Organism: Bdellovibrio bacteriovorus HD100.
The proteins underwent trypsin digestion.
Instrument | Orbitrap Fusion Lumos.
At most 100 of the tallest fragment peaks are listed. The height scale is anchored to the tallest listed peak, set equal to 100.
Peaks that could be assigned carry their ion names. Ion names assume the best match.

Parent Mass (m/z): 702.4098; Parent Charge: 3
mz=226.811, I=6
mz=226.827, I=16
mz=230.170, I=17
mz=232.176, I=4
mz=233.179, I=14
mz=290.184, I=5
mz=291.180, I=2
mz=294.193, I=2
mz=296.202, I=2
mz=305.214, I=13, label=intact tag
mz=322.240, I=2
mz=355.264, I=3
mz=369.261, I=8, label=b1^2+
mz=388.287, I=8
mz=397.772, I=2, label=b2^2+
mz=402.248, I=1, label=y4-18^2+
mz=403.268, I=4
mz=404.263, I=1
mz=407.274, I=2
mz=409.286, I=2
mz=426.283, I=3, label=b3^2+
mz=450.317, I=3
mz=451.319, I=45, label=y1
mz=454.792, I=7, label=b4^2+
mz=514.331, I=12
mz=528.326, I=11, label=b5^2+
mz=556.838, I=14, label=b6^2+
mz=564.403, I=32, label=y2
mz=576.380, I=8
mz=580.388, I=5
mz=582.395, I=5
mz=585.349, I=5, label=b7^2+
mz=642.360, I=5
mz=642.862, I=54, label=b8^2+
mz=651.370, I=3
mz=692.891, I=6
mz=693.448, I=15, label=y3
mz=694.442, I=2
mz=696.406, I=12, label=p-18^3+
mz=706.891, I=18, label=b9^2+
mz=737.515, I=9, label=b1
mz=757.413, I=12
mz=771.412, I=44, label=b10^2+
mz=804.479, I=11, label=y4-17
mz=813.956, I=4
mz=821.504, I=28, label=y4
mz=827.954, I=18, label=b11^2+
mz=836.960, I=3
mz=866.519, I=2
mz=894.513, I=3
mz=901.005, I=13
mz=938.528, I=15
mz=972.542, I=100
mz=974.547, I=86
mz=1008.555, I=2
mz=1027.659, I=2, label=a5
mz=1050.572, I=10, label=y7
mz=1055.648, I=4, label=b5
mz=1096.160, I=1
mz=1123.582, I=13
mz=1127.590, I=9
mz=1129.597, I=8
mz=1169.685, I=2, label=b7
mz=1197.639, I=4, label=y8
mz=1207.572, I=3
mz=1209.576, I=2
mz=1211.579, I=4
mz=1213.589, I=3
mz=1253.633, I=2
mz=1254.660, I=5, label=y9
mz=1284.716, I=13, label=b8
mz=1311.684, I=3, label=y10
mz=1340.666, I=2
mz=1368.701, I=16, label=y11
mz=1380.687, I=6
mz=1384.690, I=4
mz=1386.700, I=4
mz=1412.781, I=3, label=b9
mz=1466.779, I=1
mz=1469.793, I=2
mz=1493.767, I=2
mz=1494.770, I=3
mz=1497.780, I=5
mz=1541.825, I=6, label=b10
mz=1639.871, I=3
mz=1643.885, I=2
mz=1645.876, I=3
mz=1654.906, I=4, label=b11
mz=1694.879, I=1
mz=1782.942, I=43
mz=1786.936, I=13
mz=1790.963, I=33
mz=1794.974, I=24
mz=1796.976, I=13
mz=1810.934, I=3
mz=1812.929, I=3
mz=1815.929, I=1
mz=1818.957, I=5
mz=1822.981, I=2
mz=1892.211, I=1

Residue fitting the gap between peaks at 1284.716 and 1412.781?
Gap 128.065: glutamine (Q), residue mass 128.059.

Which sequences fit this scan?
[+304.2071]-K[+304.2071]GGGFGGDQELK[+304.2071]
Match probability: 99%

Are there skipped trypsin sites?
The missed-cleavage count is 1, with no cut after K1.

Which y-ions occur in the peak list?
y1, y2, y3, y4, y7, y8, y9, y10 and y11.

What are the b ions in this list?
b1, b2, b3, b4, b5, b6, b7, b8, b9, b10 and b11.